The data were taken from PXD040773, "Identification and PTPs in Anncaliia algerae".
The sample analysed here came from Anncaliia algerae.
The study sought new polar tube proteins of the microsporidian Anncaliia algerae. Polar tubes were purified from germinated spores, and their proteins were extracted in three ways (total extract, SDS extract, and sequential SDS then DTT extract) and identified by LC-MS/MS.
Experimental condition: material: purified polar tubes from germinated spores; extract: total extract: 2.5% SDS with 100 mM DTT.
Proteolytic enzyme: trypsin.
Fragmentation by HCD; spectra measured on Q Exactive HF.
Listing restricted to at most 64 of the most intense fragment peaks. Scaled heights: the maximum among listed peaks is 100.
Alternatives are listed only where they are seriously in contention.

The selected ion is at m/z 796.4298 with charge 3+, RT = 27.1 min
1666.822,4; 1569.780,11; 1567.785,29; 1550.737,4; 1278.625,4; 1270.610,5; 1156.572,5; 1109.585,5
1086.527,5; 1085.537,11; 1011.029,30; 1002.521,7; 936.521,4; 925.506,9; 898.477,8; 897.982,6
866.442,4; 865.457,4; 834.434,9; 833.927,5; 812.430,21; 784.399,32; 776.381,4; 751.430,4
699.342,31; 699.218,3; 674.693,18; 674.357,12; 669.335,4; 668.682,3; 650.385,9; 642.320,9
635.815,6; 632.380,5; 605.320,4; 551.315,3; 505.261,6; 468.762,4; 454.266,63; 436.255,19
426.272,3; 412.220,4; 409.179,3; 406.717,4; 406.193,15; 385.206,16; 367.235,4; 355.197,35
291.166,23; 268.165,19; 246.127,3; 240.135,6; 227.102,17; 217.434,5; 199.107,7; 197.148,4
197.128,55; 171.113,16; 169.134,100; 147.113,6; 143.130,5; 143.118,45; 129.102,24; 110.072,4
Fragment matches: 147.113 -> y1; 291.166 -> y3; 406.193 -> y4; 505.261 -> y5; 642.320 -> y6; 699.342 -> y7; 812.430 -> y8; 406.717 -> y8²⁺; 925.506 -> y9; 1085.537 -> y10; 1156.572 -> y11; 1270.610 -> y12; 635.815 -> y12²⁺; 1567.785 -> y15; 784.399 -> y15²⁺; 833.927 -> y16²⁺; 897.982 -> y17²⁺; 1011.029 -> y19²⁺; 171.113 -> b2; 268.165 -> b3; 367.235 -> b4; 129.102 -> y1-H2O; 1002.521 -> y19-NH3²⁺; 143.118 -> a2; 169.134 -> internal VP-CO; 197.128 -> internal VP; 199.107 -> internal PE-CO; 227.102 -> internal PE; 355.197 -> internal PEK; 412.220 -> internal PSLN; 454.266 -> internal VPEK; 551.315 -> internal PVPEK; 650.385 -> internal PVPEKV; 110.072 -> imm(H); 834.434 -> y16²⁺ isotope; 898.477 -> y17²⁺ isotope
Peptide: AVPVPEKVPSLNAC(cam)IIGHVDSGK (prob. 99%)
Precursor error: -0.1 ppm; Explained intensity: 80%; From protein: Tr-type G domain-containing protein (H312_02492, A0A059EYL3); Precursor neutral mass: 2386.268 Da; Residues the ladder does not order: A1-V2, P5-E6, P9-L11, S21-G22